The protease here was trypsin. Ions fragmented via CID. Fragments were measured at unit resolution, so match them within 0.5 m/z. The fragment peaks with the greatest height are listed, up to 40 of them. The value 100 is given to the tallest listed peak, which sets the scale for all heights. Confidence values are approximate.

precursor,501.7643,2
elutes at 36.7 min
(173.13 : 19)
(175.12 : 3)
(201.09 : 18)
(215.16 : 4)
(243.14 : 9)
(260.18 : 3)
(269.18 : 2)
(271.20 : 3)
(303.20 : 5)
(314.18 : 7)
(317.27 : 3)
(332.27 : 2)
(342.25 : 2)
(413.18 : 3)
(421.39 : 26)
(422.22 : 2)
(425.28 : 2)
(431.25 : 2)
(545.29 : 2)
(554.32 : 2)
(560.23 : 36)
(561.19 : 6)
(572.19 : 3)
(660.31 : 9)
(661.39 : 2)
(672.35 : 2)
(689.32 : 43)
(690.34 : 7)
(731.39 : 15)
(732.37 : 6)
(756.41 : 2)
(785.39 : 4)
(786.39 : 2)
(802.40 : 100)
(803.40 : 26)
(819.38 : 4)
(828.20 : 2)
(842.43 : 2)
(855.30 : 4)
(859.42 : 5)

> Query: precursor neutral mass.
Evaluating 2 × (m/z − 1.00728) gives 1001.514 Da.

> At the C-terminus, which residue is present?
Arginine [R].

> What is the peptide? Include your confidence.
TVLEEQQR
P(correct): 0.99
Competing matches: none

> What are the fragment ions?
173.13 a2 | 175.12 y1 | 201.09 b2 | 303.20 y2 | 314.18 b3 | 413.18 y3-H2O | 425.28 b4-H2O | 431.25 y3 | 554.32 b5-H2O | 560.23 y4 | 561.19 y4 13C | 572.19 b5 | 689.32 y5 | 690.34 y5 13C | 785.39 y6-NH3 | 786.39 y6-NH3 13C | 802.40 y6 | 803.40 y6 13C

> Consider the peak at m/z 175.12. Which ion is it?
The annotation at m/z 175.12 is y1, which stands for the last residue (R), charge 1+.